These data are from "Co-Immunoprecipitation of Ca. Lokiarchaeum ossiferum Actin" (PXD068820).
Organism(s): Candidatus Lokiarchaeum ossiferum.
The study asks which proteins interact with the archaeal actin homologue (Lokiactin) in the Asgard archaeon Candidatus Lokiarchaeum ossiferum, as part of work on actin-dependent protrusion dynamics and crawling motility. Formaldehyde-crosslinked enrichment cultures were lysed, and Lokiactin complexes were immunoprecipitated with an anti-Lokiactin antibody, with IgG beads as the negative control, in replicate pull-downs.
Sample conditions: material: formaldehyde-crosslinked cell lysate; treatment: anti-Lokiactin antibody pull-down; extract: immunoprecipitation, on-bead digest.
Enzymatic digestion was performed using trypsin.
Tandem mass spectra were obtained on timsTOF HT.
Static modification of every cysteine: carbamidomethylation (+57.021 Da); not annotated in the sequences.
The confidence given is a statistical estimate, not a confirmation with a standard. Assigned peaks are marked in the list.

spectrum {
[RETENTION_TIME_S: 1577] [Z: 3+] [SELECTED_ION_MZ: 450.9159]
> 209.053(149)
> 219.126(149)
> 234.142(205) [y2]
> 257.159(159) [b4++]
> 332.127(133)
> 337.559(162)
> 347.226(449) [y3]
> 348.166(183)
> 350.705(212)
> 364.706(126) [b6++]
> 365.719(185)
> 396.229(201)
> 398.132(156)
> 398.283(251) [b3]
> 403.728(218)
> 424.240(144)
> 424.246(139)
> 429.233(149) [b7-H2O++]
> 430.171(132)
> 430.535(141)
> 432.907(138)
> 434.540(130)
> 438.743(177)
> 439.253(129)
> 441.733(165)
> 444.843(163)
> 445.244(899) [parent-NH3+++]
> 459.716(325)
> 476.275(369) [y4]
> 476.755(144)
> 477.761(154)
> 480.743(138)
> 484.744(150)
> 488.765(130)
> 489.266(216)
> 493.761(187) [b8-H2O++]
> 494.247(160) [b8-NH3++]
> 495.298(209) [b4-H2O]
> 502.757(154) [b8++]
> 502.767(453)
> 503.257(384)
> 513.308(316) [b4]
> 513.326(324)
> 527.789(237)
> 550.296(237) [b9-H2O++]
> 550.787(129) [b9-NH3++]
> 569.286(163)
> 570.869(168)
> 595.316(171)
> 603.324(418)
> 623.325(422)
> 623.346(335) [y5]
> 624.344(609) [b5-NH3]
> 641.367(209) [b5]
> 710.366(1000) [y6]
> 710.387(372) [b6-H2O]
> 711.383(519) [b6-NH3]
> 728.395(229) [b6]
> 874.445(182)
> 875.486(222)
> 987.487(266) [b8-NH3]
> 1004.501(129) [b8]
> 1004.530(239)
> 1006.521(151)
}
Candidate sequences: {"RKLDQSFEISK": "99%"}
Mods: none; Molecular formula: C59H99N17O19; Calculated mass: 1349.7303 Da; Precursor error: -3.3 ppm; Cleavages seen: 7 of 10; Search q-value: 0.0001; Source protein: OB domain-containing protein (NEF87_002662, A0ABY6HU33); Organism: Candidatus Lokiarchaeum; Measured neutral mass: 1349.726 Da